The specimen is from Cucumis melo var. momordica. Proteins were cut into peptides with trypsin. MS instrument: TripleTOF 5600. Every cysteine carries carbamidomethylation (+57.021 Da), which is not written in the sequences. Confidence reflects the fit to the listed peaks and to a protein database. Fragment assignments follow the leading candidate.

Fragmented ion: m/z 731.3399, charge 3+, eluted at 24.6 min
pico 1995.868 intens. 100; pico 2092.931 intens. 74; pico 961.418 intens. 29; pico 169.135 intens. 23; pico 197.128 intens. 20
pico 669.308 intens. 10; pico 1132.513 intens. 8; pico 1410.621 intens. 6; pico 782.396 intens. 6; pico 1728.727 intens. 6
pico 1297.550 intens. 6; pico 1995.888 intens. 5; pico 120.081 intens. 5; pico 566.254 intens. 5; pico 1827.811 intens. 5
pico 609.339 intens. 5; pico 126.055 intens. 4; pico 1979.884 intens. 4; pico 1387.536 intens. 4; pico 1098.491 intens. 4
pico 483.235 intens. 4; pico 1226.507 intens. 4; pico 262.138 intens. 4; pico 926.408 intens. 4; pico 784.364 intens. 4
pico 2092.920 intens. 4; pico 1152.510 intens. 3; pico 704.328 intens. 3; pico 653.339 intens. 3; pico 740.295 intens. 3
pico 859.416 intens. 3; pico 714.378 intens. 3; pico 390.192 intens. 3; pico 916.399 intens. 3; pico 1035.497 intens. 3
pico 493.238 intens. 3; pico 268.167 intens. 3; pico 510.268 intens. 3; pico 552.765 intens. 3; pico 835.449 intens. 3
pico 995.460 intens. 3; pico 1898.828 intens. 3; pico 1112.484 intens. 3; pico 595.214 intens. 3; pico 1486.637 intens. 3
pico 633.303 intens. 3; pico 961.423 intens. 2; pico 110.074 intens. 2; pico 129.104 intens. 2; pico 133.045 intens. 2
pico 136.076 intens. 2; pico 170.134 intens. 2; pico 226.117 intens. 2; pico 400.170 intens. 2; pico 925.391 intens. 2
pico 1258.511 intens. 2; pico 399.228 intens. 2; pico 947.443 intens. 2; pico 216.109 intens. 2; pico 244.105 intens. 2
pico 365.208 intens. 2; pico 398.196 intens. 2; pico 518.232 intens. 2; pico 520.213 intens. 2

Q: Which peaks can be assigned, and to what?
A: 110.074 imm H; 133.045 imm C(cam); 169.135 a2+; 197.128 b2+; 262.138 y2+; 268.167 int. PAV; 390.192 y3+; 510.268 int. PAVNQ; 609.339 int. PAVNQV; 704.328 y5+; 961.418 y7+; 1098.491 y8+; 1258.511 y9+; 1387.536 y10+; 1486.637 y11+; 1728.727 y13+; 1827.811 y14+; 1898.828 y15+; 1995.888 y16+; 2092.931 y17+

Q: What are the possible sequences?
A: VPPAVNQVECHPCWQQDK
Estimated confidence: 0.99

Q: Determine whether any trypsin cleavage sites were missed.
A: The peptide contains none.